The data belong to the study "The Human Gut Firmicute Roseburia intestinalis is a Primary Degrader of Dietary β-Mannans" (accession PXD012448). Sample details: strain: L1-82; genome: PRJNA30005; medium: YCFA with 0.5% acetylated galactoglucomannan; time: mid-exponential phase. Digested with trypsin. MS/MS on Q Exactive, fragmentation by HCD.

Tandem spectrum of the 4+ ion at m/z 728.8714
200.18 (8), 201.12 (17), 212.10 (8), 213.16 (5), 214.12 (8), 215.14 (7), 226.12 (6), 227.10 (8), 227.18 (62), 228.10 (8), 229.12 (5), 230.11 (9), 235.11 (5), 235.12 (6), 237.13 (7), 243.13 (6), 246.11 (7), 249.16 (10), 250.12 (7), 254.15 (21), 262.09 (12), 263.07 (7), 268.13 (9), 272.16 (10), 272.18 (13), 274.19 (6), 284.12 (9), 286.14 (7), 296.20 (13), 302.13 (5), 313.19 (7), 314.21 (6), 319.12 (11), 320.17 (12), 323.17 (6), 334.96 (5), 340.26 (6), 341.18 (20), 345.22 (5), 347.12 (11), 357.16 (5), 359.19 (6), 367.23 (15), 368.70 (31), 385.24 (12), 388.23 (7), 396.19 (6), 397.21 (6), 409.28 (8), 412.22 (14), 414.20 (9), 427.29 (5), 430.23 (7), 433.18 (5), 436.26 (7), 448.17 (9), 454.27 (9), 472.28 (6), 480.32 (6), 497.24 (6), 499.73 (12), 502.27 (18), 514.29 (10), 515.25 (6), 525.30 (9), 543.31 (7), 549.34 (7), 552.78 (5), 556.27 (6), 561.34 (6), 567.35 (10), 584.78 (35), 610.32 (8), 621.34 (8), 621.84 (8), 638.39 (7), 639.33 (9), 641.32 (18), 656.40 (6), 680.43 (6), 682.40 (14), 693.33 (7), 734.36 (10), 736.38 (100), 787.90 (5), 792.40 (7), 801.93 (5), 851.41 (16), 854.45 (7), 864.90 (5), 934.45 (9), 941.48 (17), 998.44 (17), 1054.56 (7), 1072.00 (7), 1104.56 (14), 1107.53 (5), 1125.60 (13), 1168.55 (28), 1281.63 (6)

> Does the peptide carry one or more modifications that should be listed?
Yes. Present: carbamidomethylation on C14 and oxidation on M19.

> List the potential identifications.
IVISASISPSTQTC[Carbamidomethyl]WIGIM[Oxidation]DPHNNVR 99%

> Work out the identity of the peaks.
274.19 y2, 388.23 y3, 502.27 y4, 639.33 y5, 320.17 y5(2+), 736.38 y6, 368.70 y6(2+), 851.41 y7, 998.44 y8, 499.73 y8(2+), 556.27 y9(2+), 1168.55 y10, 584.78 y10(2+), 1281.63 y11, 641.32 y11(2+), 734.36 y12(2+), 864.90 y14(2+), 213.16 b2, 934.45 y8-CH4SO, 1104.56 y10-CH4SO, 552.78 y10-CH4SO(2+), 228.10 SAS-H2O internal, 246.11 SAS internal, 254.15 ISA-H2O internal, 268.13 PST-H2O internal, 272.16 ISA internal, 286.14 PST internal, 359.19 ISAS internal, 414.20 PSTQ internal, 433.18 GIM[Oxidation]D internal, 448.17 TC[Carbamidomethyl]W internal, 515.25 PSTQT internal